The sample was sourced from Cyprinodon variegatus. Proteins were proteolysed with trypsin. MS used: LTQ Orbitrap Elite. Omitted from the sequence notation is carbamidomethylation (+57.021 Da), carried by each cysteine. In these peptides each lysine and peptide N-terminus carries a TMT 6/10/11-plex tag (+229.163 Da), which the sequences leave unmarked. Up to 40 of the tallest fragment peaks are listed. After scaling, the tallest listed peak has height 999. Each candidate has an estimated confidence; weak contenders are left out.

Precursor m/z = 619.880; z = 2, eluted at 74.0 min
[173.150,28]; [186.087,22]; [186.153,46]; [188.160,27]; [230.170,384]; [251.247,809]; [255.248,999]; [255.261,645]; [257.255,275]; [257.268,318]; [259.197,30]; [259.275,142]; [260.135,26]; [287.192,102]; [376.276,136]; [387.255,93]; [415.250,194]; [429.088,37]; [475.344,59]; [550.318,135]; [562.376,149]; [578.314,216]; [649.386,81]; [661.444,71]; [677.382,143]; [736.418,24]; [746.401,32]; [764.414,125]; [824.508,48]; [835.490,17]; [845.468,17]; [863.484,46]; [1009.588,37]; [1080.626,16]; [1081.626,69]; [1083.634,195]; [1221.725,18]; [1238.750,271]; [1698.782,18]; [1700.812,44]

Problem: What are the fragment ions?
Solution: 376.28: y1 | 475.34: y2 | 562.38: y3 | 661.44: y4 | 824.51: y5 | 287.19: b1 | 415.25: b2 | 578.31: b3 | 677.38: b4 | 764.41: b5 | 863.48: b6 | 746.40: b5-H2O | 845.47: b6-H2O | 259.20: a1 | 387.26: a2 | 550.32: a3 | 649.39: a4 | 736.42: a5 | 835.49: a6 | 1238.75: prec | 230.17: intact tag

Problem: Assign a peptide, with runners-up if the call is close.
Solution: GQYVSVK
Match confidence: near certain

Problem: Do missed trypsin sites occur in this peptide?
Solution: Count: 0.

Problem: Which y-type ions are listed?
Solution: y1, y2, y3, y4 and y5.